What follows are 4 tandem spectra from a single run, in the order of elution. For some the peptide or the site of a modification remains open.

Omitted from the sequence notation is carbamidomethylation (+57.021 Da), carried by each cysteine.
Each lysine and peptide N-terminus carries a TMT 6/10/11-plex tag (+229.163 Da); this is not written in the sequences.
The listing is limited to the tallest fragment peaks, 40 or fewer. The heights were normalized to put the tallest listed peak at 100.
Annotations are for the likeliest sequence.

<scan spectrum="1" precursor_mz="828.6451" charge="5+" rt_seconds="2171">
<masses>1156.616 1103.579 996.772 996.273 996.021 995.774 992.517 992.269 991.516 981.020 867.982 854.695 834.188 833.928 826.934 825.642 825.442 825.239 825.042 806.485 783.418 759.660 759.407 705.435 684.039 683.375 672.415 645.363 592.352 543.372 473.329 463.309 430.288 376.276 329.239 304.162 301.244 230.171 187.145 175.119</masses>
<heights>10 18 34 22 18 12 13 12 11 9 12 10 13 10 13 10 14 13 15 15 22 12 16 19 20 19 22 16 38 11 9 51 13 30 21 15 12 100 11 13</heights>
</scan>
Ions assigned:
- 376.276: y_1
- 463.309: y_2
- 592.352: y_3
- 705.435: y_4
- 806.485: y_5
- 645.363: y_12+++
- 329.239: b_1
- 430.288: b_2
- 543.372: b_3
- 672.415: b_4
- 1103.579: b_8
- 301.244: a_1
- 230.171: cleaved tag
Candidate: VTLETNTDCLKPEEDRNKENQETLESK via the M+2 peak
Conf.: probable, 85%
Could also be: other, outside chance, 15%

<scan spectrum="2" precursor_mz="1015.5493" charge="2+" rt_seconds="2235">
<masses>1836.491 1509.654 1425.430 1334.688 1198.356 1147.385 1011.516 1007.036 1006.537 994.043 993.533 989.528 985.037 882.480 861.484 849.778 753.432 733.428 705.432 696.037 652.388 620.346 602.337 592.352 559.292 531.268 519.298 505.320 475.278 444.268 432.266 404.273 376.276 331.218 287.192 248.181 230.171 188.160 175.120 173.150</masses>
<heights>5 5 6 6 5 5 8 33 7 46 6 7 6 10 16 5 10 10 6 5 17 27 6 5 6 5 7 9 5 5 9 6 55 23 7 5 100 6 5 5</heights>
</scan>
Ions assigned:
- 376.276: y_1
- 505.320: y_2
- 652.388: y_3
- 753.432: y_4
- 882.480: y_5
- 1011.516: y_6
- 331.218: b_1
- 432.266: b_2
- 519.298: b_3
- 620.346: b_4
- 733.428: b_5
- 602.337: b_4-H2O
- 404.273: a_2
- 592.352: a_4
- 705.432: a_5
- 1006.537: precursor-NH3++
- 230.171: cleaved tag
- 1007.036: precursor-NH3++ M+1
Candidate: TTSTLQ[Deamidated]REETFEK via the M+1 peak
Conf.: uncertain, 60%
Could also be: TTSTLQREETFEK via the M+2 peak, outside chance, 30%
The 1 Da shift has two readings: isotope or deamidation.

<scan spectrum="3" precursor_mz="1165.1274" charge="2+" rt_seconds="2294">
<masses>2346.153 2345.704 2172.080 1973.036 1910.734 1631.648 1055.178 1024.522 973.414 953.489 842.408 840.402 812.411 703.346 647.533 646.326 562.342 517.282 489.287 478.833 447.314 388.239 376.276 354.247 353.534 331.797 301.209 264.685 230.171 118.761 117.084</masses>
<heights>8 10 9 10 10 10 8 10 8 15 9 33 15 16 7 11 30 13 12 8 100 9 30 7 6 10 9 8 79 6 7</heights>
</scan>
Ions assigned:
- 376.276: y_1
- 447.314: y_2
- 562.342: y_3
- 301.209: b_1
- 388.239: b_2
- 517.282: b_3
- 646.326: b_4
- 703.346: b_5
- 840.402: b_6
- 953.489: b_7
- 1024.522: b_8
- 489.287: a_3
- 812.411: a_6
- 230.171: cleaved tag
Candidate: ASEEGHLAVSESQLVDAK via the M+1 peak
Conf.: secure, 98%

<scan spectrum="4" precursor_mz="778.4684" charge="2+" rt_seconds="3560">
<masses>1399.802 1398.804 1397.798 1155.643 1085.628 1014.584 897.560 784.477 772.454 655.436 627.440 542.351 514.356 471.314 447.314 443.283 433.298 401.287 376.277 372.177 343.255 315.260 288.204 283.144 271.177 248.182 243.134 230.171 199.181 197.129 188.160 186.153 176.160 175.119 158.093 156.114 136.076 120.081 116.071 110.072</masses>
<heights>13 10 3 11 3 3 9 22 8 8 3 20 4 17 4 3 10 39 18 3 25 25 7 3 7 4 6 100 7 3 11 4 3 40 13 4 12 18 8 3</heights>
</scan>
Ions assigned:
- 175.119: y_1
- 288.204: y_2
- 401.287: y_3
- 772.454: y_6
- 1014.584: y_8
- 1085.628: y_9
- 343.255: b_1
- 471.314: b_2
- 542.351: b_3
- 655.436: b_4
- 784.477: b_5
- 897.560: b_6
- 1155.643: b_8
- 158.093: y_1-NH3
- 271.177: y_2-NH3
- 315.260: a_1
- 514.356: a_3
- 627.440: a_4
- 243.134: internal IE
- 372.177: internal LE[Methyl]D
- 230.171: cleaved tag
Candidate: IQAIELE[Methyl]DLLR
Conf.: favoured, 75%
Could also be: IQAIELED[Methyl]LLR, outside chance, 15%
The doubt is over which residue is modified.

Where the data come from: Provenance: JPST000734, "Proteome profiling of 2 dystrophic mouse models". The sample derives from Mus musculus. Sample conditions: strain: C57BL/6 background; material: tibialis anterior muscle; health: mixed: healthy and Duchenne muscular dystrophy models; time: 80 weeks of age; multiplexed genotypes: wild type, mdx, mdx52 (3 mice each); fraction: IEF fraction 41. Proteins were subjected to digestion with trypsin. Tandem mass spectra were obtained on Q Exactive by means of HCD fragmentation.